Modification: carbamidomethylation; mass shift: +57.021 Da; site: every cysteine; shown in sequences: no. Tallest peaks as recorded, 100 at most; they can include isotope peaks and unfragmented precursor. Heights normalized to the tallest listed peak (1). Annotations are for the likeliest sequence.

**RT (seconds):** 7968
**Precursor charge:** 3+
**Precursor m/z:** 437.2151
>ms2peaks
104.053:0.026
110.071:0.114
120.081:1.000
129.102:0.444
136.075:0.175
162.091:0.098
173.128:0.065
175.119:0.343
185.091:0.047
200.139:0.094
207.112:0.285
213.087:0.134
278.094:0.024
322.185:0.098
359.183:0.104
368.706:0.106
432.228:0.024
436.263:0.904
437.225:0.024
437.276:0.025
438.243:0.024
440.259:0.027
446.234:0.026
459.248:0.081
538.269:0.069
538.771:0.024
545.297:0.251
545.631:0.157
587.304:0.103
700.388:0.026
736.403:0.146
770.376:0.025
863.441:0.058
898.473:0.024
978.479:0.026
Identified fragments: 110.071 is imm H, 120.081 is imm F, 136.075 is imm Y, 175.119 is y1, 185.091 is internal-SP, 207.112 is a2, 213.087 is internal-PD, 322.185 is y2, 359.183 is y8³⁺, 432.228 is y6²⁺, 459.248 is y3, 538.269 is y8²⁺, 538.771 is y8²⁺ isotope, 587.304 is y4, 700.388 is y5, 978.479 is y7
Ranking:
1) FSPDYLQHFR - high
PTMs: none; Elemental formula: C62H84N16O16; Monoisotopic mass: 1308.6251 Da; Error: -1.3 ppm; Bond coverage: 8 of 9; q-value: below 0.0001; From protein: Phosphatidylglycerol lysyltransferase (PP_1202, Q88NK5); Position in protein: 727-736; Order taken from the database: F1-S2

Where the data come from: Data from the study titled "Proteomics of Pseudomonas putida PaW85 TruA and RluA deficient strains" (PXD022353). The specimen is from Pseudomonas putida KT2440. Sample conditions: strain: PaW85 (KT2440 isogenic); material: whole cells; genotype: wild type; medium: M9 glucose + casamino acids; time: mid-log phase. The sample was digested using trypsin. Source instrument: LTQ Orbitrap XL.